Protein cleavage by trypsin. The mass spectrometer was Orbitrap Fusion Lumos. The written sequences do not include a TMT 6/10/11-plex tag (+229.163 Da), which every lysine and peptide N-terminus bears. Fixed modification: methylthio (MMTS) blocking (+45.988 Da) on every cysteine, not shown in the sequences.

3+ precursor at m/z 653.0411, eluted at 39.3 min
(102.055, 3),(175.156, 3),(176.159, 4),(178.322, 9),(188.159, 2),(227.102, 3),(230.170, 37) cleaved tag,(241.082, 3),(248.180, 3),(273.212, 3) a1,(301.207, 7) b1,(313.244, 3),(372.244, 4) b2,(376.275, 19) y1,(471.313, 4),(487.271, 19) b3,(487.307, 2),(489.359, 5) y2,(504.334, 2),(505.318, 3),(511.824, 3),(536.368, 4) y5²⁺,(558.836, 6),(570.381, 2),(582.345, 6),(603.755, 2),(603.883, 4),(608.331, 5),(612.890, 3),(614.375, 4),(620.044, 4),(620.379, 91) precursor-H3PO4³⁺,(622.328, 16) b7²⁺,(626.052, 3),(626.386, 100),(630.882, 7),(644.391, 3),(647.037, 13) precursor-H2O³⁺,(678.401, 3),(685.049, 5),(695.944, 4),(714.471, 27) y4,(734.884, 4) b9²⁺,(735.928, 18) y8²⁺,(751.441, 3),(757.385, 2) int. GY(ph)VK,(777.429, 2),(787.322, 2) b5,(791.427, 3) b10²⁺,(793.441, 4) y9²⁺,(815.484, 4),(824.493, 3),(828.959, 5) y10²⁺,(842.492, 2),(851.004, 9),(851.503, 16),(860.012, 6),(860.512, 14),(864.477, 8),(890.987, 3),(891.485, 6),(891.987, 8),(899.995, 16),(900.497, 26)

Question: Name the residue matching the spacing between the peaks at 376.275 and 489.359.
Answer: It works out to 113.084, which fits leucine or isoleucine (L/I) (residue mass 113.084).

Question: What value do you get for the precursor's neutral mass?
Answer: 1956.101 Da, obtained as 3 × (m/z − 1.00728).

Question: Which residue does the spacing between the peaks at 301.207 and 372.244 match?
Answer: Gap: 71.037 | Match: alanine (A) | Residue mass: 71.037

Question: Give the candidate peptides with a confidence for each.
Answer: AADGY(ph)VKPQIK (secure)

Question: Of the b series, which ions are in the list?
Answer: b1, b2, b3, b5, b7, b9 and b10.

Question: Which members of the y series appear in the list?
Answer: y1, y2, y4, y5, y8, y9 and y10.

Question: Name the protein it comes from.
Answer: Signal transducer and activator of transcription 5B (Stat5b, P42232), residues 695 to 705.

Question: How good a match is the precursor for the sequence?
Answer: Error -2.0 ppm vs. calculated m/z 653.0424.